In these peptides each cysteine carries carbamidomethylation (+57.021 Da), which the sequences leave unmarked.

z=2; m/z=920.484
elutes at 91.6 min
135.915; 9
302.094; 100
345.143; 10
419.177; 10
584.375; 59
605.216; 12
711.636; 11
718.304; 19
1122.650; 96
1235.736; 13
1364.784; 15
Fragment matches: 1122.65 y10, 584.38 y5, 718.30 b7, 1364.78 y12, 1235.74 y11, 605.22 b6
Ranked matches:
1) GDM(+15.99)GVEIPVENVPLVQK: 90%
Formula: C80H134N20O27S; Theoretical neutral mass: 1838.9448 Da; Backbone bonds with an ion: 4 of 16; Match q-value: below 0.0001; Organism: Liquorilactobacillus hordei

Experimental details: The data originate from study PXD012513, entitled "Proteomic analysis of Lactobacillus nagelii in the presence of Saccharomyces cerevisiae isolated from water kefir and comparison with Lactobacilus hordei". Conditions of this sample: organism: Liquorilactobacillus hordei; strain: TMW 1.1822; material: whole culture cells; treatment: none (single culture); time: 10 hour; medium: water kefir medium. The protease used was trypsin. Run on Q Exactive HF, fragmented with HCD.